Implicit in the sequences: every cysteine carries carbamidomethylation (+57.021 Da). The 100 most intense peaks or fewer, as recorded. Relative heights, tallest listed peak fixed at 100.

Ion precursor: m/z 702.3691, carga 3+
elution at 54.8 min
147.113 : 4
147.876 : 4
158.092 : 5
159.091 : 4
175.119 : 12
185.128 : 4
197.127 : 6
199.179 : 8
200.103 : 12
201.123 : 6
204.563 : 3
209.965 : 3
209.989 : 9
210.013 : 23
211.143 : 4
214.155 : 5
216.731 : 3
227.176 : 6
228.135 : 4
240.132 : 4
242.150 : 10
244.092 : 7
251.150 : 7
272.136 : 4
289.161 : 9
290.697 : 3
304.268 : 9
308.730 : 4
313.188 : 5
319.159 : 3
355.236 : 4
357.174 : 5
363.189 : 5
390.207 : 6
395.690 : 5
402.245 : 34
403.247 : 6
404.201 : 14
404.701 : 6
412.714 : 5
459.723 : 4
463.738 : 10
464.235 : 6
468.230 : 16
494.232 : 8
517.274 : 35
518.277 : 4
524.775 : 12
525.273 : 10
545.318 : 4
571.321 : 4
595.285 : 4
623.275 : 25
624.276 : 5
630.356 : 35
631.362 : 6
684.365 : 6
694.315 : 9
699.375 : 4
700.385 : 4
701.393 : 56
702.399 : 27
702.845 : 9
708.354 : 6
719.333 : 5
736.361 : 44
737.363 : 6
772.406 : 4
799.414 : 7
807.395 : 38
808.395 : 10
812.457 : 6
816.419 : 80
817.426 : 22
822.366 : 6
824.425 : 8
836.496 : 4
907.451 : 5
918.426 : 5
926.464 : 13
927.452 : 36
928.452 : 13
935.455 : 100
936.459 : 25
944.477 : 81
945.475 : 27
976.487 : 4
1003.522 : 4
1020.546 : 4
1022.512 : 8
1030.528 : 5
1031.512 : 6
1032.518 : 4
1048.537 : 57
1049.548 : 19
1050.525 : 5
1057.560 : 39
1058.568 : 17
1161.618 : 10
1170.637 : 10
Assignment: LHDQELAQLLQDALDINR
Confidence: very strong, 99%
Modifications: none
Elemental formula: C90H149N27O31
Precursor error: -2.8 ppm
Matched intensity: 77%
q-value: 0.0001
From protein: 2-oxoglutarate dehydrogenase, mitochondrial (TGGT1_244200, S7UEM2)
Species: Toxoplasma gondii
Observed mass: 2104.085 Da
Order not shown by the fragments: L1-H2, D3-Q4, D12-A13
Labelled peaks: y1-NH3 at 158.092 | y1 at 175.119 | LA internal at 185.128 | LL-CO internal at 199.179 | AQ internal at 200.103 | QL-CO internal at 214.155 | LL internal at 227.176 | IN internal at 228.135 | QL internal at 242.150 | DQ internal at 244.092 | b2 at 251.150 | y2-NH3 at 272.136 | y2 at 289.161 | LAQ internal at 313.188 | LQD internal at 357.174 | b7-NH3++ at 395.690 | y3 at 402.245 | y3 iso1 at 403.247 | b7++ at 404.201 | b7++ iso1 at 404.701 | b8-NH3++ at 459.723 | y8-H2O++ at 463.738 | b8++ at 468.230 | b4 at 494.232 | y4 at 517.274 | y4 iso1 at 518.277 | b9++ at 524.775 | b9++ iso1 at 525.273 | a5 at 595.285 | b5 at 623.275 | b5 iso1 at 624.276 | y5 at 630.356 | y5 iso1 at 631.362 | y6-NH3 at 684.365 | b6-NH3 at 719.333 | b6 at 736.361 | b6 iso1 at 737.363 | b7 at 807.395 | b7 iso1 at 808.395 | y7 at 816.419 | y7 iso1 at 817.426 | b8-NH3 at 918.426 | y8-H2O at 926.464 | y8-NH3 at 927.452 | y8-NH3 iso1 at 928.452 | b8 at 935.455 | b8 iso1 at 936.459 | y8 at 944.477 | y8 iso1 at 945.475 | a9 at 1020.546 | b9-H2O at 1030.528 | b9-NH3 at 1031.512 | b9-NH3 iso1 at 1032.518 | b9 at 1048.537 | b9 iso1 at 1049.548 | y9 at 1057.560 | y9 iso1 at 1058.568 | b10 at 1161.618 | y10 at 1170.637

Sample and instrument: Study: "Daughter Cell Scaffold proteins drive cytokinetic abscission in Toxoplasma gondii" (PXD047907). Biological source: Toxoplasma gondii GT1. The study characterises Daughter Cell Scaffold proteins (DCS1, DCS2, PP2A-B2/DCS3) needed for cytokinetic abscission in Toxoplasma gondii tachyzoites. HA-tagged auxin-degradable strains and the parental Tir1 strain were used in anti-HA co-immunoprecipitations, with input and bound fractions analysed by mass spectrometry to find interacting partners. Sample details: material: tachyzoites. The sample was digested using trypsin. These spectra were measured on Q Exactive.